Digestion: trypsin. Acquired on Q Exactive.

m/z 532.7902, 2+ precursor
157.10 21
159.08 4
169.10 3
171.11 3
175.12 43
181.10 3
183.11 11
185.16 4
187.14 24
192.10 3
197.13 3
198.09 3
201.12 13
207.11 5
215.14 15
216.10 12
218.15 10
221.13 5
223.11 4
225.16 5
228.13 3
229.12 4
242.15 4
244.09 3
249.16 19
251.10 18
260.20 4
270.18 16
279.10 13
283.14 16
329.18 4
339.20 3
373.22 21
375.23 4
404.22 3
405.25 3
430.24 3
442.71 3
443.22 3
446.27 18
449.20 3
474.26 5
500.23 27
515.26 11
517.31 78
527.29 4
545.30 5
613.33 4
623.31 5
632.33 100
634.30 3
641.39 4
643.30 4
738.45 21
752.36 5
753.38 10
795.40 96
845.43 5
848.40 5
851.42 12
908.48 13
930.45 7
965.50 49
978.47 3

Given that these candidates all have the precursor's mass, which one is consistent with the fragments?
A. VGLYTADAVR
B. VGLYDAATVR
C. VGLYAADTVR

The answer is B. Series b and y, matched ions: 7 for A, 10 for B and 8 for C.

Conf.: 0.99
Fragment ions: b2 at 157.10, GL internal at 171.11, y1 at 175.12, TV-H2O internal at 183.11, TV internal at 201.12, YD-CO internal at 251.10, b3 at 270.18, YD internal at 279.10, y3 at 375.23, y4 at 446.27, y5 at 517.31, y6 at 632.33, y7 at 795.40, y8 at 908.48, y9 at 965.50